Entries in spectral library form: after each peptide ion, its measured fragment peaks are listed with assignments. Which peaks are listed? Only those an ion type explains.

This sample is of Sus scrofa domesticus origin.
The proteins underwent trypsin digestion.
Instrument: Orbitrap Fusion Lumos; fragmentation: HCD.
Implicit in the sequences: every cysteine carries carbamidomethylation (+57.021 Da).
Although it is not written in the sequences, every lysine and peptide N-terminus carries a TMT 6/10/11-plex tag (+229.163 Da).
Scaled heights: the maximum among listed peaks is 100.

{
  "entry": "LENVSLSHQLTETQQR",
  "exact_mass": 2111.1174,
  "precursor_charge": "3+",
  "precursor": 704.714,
  "ions": [[110.071, 67, "immonium H"], [158.092, 11, "y1-17"], [175.119, 38, "y1"], [197.103, 9, "int SH-28"], [225.098, 22, "int SH"], [230.170, 81, "intact tag"], [266.125, 17, "int HQ"], [286.151, 15, "y2-17"], [303.177, 8, "y2"], [315.259, 12, "a1"], [343.254, 20, "b1"], [353.157, 9, "int SHQ"], [472.297, 35, "b2"], [532.283, 30, "y4"], [558.345, 12, "a3"], [586.340, 100, "b3"], [657.413, 31, "a4"], [661.326, 19, "y5"], [685.408, 62, "b4"], [744.446, 12, "a5"], [754.429, 46, "b5-18"], [762.373, 47, "y6"], [772.439, 80, "b5"], [857.528, 14, "a6"], [867.512, 15, "b6-18"], [875.457, 66, "y7"], [885.523, 36, "b6"], [944.560, 13, "a7"], [954.544, 32, "b7-18"], [972.555, 52, "b7"], [985.504, 10, "y8-18"], [986.489, 26, "y8-17"], [1003.515, 42, "y8"], [1140.574, 10, "y9"], [1227.606, 10, "y10"]]
}
How sure: secure, 99%